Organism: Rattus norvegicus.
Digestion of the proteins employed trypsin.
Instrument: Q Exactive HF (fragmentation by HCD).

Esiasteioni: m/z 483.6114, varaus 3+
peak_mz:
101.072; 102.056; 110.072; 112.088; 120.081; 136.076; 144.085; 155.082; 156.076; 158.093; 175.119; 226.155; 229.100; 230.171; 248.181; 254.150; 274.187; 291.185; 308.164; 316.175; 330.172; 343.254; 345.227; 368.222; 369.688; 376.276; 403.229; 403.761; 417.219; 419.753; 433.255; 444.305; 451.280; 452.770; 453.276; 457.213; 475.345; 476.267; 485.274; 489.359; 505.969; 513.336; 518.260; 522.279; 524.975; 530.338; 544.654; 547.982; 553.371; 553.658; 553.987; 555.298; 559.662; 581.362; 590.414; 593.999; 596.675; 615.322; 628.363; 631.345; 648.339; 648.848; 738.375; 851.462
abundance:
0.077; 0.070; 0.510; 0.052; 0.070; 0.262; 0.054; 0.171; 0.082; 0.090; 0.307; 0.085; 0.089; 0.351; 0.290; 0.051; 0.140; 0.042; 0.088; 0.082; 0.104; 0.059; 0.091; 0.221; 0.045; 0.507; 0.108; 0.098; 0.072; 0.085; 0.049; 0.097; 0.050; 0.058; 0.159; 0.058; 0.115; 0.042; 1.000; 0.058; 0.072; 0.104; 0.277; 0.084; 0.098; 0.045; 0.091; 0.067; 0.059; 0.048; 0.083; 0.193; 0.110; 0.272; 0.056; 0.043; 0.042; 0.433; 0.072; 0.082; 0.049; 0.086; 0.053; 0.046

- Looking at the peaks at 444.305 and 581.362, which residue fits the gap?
  Gap: 137.057 | Match: histidine (H) | Residue mass: 137.059

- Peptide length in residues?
  It contains 13 residues.

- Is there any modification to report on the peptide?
  Yes - a TMT 6/10/11-plex tag on the N-terminus.

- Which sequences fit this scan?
  (tmt)-LTHPGVPTAGGGR (high, 99%)

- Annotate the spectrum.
  110.072 Imm-H, 615.322 y7, 230.171 whole tag, 175.119 y1, 581.362 b3, 368.222 b5^2, 444.305 b2, 158.093 y1-NH3, 308.164 y7^2, 417.219 y5, 553.371 a3, 343.254 b1, 112.088 Imm-R-NH3, 254.150 PGV internal, 291.185 b3^2